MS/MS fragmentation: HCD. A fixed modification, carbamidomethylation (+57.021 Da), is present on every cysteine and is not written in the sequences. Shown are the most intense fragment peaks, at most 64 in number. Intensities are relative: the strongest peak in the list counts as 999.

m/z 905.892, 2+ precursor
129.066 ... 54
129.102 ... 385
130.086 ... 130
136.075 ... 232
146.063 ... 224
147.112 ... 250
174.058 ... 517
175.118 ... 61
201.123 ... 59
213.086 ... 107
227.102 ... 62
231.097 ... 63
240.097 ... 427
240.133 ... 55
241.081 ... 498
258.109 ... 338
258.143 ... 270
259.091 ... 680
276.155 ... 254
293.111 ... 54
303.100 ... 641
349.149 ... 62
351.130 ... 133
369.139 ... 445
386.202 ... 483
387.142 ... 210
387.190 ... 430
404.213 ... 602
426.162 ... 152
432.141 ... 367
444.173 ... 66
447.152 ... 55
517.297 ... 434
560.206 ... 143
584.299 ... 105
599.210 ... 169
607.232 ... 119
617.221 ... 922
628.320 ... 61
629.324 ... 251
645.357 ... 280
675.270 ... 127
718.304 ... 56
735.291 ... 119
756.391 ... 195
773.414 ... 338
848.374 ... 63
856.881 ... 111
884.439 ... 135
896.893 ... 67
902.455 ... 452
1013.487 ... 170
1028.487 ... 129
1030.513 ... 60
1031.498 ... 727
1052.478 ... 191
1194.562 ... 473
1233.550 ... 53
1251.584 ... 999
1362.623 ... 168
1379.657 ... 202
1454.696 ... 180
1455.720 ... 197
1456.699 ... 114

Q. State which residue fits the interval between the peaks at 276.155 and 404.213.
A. Delta = 128.058; match: glutamine (Q) (residue mass 128.059).

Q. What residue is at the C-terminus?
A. Lysine (K).

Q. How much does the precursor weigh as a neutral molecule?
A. Neutral mass = 2 × (m/z − 1.00728) = 1809.769 Da.

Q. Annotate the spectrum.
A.
| m/z | ion |
|---|---|
| 1251.584 | y10 |
| 617.221 | b5 |
| 1031.498 | y8 |
| 259.091 | internal EE |
| 303.100 | b2 |
| 404.213 | y3 |
| 174.058 | b1 |
| 241.081 | internal EE-H2O |
| 386.202 | y3-H2O |
| 1194.562 | y9 |
| 902.455 | y7 |
| 517.297 | y4 |
| 387.190 | y3-NH3 |
| 240.097 | internal EQ-H2O |
| 129.102 | y1-H2O |
| 432.141 | b3 |
| 773.414 | y6 |
| 258.109 | internal EQ |
| 645.357 | y5 |
| 258.143 | y2-H2O |
| 276.155 | y2 |
| 147.112 | y1 |
| 136.075 | immonium Y |
| 146.063 | a1 |
| 756.391 | y6-NH3 |
| 1013.487 | y8-H2O |
| 599.210 | b5-H2O |
| 1362.623 | y11-NH3 |
| 560.206 | b4 |
| 884.439 | y7-H2O |
| 130.086 | y1-NH3 |
| 896.893 | prec-H2O(2+) |
| 444.173 | internal EEQG |
| 231.097 | internal EE-CO |
| 349.149 | internal QGY |
| 293.111 | internal YE |

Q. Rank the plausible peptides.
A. [+42.0106]-MEEQGYEEQQIQEK [99%]

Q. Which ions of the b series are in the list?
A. b1, b2, b3, b4 and b5.